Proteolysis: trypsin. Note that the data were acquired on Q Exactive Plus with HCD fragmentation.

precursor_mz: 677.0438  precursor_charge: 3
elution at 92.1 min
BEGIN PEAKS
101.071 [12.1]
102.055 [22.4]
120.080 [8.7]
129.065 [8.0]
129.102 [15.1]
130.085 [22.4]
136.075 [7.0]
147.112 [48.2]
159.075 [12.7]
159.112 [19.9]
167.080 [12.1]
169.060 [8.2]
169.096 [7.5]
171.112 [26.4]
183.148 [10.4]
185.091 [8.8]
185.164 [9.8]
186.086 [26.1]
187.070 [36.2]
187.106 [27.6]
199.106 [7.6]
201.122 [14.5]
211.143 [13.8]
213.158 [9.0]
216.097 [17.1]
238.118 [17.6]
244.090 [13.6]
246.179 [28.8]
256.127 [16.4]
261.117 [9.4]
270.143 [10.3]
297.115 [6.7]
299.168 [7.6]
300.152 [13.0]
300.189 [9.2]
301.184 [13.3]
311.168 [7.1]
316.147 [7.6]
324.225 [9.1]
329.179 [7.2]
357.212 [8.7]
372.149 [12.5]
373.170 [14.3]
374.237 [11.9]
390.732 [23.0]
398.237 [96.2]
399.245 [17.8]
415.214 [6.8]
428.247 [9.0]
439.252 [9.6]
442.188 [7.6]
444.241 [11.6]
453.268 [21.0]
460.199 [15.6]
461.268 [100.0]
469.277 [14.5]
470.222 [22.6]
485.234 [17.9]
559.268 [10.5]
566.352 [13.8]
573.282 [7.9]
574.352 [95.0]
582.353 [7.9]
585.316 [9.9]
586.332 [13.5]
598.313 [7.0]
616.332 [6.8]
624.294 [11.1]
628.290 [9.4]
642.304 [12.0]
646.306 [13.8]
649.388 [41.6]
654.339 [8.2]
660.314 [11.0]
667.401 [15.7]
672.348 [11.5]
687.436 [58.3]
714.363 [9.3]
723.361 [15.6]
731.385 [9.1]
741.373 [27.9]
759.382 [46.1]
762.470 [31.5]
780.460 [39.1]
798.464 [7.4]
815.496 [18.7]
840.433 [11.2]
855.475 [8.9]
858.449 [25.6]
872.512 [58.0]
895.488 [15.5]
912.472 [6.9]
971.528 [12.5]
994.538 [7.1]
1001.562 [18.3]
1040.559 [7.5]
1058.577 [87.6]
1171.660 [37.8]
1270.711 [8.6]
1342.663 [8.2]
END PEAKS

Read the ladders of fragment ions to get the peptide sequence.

The 3+ precursor ion, m/z 677.0438, has neutral mass 2028.110 Da.

y ions in order from the C-terminus, measured from water plus a proton (19.018):
y1 147.112: +128.094 = K
y2 246.179: +99.067 = V
y3 374.237: +128.058 = Q
y4 461.268: +87.031 = S
y5 574.352: +113.084 = L/I
y6 687.436: +113.084 = L/I
y7 815.496: +128.060 = Q
y8 872.512: +57.016 = G
y9 1001.562: +129.050 = E
y10 1058.577: +57.015 = G
y11 1171.660: +113.083 = L/I
What is left from the last y ion to MH+: 857.46 = a gap (residues unknown)

b series, N-terminal end first, starting from the mass of a proton (1.007):
b? 187.106: +186.099 = perhaps W, or S + V (order unknown)
b? 444.241: +257.135 = perhaps A + W, or E + K, or R + T (order unknown)
b? 559.268: +115.027 = D
b? 759.382: +200.114 = perhaps L/I + S, or T + V (order unknown)
b? 858.449: +99.067 = V
b? 971.528: +113.079 = L/I
b? 1342.663: +371.135 = a gap (residues unknown)

Sequence with mass gaps: [186.099 Da][257.135 Da]D[200.114 Da]VLGEGQLLSQVK. Mass does not tell L from I, so L stands for either.

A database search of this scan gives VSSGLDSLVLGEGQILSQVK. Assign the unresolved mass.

VS accounts for the 186.099 gap (calc. 186.100).
SGL accounts for the 257.135 gap (calc. 257.138).
SL accounts for the 200.114 gap (calc. 200.116).
Whole peptide: calculated 2028.110 Da, measured 2028.110.

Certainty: 99%
Fragment matches: 147.11 is y(1); 246.18 is y(2); 374.24 is y(3); 461.27 is y(4); 574.35 is y(5); 687.44 is y(6); 815.50 is y(7); 872.51 is y(8); 1001.56 is y(9); 1058.58 is y(10); 1171.66 is y(11); 586.33 is y(11)(2+); 187.11 is b(2); 444.24 is b(5); 559.27 is b(6); 759.38 is b(8); 858.45 is b(9); 971.53 is b(10); 1342.66 is b(14); 129.10 is y(1)-18; 130.09 is y(1)-17; 357.21 is y(3)-17; 798.46 is y(7)-17; 399.25 is y(7)-18(2+); 428.25 is y(8)-17(2+); 1040.56 is y(10)-18; 169.10 is b(2)-18; 256.13 is b(3)-18; 628.29 is b(7)-18; 741.37 is b(8)-18; 840.43 is b(9)-18; 159.11 is a(2); 731.39 is a(8); 159.08 is int GE-28; 169.06 is int GE-18; 171.11 is int GL; 185.16 is int LV-28; 186.09 is int GQ; 187.07 is int GE; 201.12 is int SL; 213.16 is int LV; 216.10 is int SQ; 244.09 is int GEG; 299.17 is int GQI; 300.15 is int LGE; 300.19 is int SLV; 311.17 is int LSQ-18; 316.15 is int LDS; 329.18 is int LSQ; 372.15 is int GEGQ; 373.17 is int SGLD; 415.21 is int DSLV; 101.07 is Imm-Q; 102.06 is Imm-E